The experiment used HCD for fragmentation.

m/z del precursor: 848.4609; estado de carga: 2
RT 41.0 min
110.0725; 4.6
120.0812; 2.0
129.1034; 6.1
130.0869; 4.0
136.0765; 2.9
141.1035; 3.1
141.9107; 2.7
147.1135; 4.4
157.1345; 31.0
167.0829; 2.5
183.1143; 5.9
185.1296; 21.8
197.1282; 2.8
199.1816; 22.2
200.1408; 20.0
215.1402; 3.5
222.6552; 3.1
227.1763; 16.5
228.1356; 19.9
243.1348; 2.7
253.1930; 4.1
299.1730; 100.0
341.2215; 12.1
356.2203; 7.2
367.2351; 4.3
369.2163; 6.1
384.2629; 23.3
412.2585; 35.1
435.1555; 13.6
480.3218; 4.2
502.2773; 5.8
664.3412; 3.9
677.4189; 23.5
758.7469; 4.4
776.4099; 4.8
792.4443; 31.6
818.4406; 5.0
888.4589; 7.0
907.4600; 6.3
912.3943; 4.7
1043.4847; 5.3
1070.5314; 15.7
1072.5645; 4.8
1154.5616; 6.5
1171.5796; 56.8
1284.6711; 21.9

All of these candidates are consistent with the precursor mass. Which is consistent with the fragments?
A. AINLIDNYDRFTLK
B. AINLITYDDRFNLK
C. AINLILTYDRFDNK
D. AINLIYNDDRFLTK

Answer: B

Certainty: near certain
Labelled peaks: 120.0812 immonium F | 129.1034 y1-H2O | 130.0869 y1-NH3 | 136.0765 immonium Y | 147.1135 y1 | 157.1345 a2 | 185.1296 b2 | 197.1282 int IT-H2O | 199.1816 int LI-CO | 200.1408 int IN-CO | 215.1402 int IT | 227.1763 int LI | 228.1356 int IN | 299.1730 b3 | 341.2215 int INL | 384.2629 a4 | 412.2585 b4 | 677.4189 y5 | 792.4443 y6 | 907.4600 y7 | 1070.5314 y8 | 1154.5616 y9-NH3 | 1171.5796 y9 | 1284.6711 y10